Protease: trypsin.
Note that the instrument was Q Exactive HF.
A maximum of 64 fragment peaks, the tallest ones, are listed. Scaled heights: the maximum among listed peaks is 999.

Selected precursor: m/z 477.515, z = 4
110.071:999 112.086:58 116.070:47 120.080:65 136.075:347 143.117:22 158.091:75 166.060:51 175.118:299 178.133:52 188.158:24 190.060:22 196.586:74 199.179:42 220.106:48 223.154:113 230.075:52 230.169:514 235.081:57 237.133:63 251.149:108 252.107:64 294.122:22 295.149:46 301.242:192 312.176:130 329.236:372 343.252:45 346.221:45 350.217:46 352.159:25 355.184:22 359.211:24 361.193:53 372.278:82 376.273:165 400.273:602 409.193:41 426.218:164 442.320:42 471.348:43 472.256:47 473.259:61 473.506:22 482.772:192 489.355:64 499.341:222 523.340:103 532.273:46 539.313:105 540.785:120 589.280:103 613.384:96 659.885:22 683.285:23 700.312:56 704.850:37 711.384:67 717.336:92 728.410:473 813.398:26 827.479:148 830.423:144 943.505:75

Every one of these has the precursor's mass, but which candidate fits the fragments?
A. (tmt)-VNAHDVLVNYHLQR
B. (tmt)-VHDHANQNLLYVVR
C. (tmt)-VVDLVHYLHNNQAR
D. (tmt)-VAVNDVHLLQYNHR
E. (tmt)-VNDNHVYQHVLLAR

D, (tmt)-VAVNDVHLLQYNHR. Matched b and y ions by option: 4 for A, 2 for B, 2 for C, 19 for D and 2 for E.

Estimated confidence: almost certain
What each peak is: immonium H (110.071), immonium R-NH3 (112.086), immonium Y (136.075), y1-NH3 (158.091), y1 (175.118), internal-HL-CO (223.154), internal-ND (230.075), cleaved tag (230.169), internal-VH (237.133), internal-HL (251.149), internal-NH (252.107), a1 (301.242), y2 (312.176), b1 (329.236), internal-VHL (350.217), internal-DVH (352.159), a2 (372.278), b2 (400.273), y3-NH3 (409.193), y3 (426.218), a3 (471.348), y7 2+ (472.256), prec-NH3 4+ (473.259), prec-NH3 4+ iso1 (473.506), b7 2+ (482.772), b3 (499.341), y8-NH3 2+ (532.273), b8 2+ (539.313), y8 2+ (540.785), y4 (589.280), b4 (613.384), b10 2+ (659.885), y5-NH3 (700.312), y11 2+ (704.850), b5-NH3 (711.384), y5 (717.336), b5 (728.410), y6-NH3 (813.398), b6 (827.479), y6 (830.423), y7 (943.505)